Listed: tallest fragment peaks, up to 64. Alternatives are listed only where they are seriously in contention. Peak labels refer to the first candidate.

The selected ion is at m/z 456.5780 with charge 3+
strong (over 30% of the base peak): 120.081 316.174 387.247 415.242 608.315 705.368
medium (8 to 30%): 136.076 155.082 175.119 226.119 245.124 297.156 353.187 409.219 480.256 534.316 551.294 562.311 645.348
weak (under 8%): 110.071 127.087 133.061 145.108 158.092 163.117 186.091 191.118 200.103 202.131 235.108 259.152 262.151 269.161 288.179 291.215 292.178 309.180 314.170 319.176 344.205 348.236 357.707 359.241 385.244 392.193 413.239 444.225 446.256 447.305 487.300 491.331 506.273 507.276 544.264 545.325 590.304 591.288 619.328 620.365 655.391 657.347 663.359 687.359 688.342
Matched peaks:
immonium F: 120.081
internal PG-CO: 127.087
tag ion: 145.108
internal PG: 155.082
y1-NH3: 158.092
y1: 175.119
internal GAA: 200.103
b1: 202.131
internal PGA: 226.119
internal FS: 235.108
y2-NH3: 245.124
b2: 259.152
y2: 262.151
a3: 288.179
internal PGAA: 297.156
b3: 316.174
y7++: 353.187
a4: 387.247
y3-NH3: 392.193
y3: 409.219
b4: 415.242
internal PGAAF: 444.225
y4: 480.256
a5: 534.316
y5: 551.294
b5: 562.311
y6-H2O: 590.304
y6-NH3: 591.288
y6: 608.315
b6-H2O: 645.348
b6: 663.359
y7-H2O: 687.359
y7-NH3: 688.342
y7: 705.368
Assignment: [iTRAQ4plex]-GGGVFTPGAAFSR
Match confidence: 0.99
Explained intensity: 83%
Backbone bonds with an ion: 12 of 12
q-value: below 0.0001
Order not fixed by the main ion series: none

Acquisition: The analysed material came from Mus musculus. Sample conditions: material: sperm; itraq mix: Cmtm4 knockout and wild type. The proteins underwent trypsin digestion. Spectrometer: Q Exactive.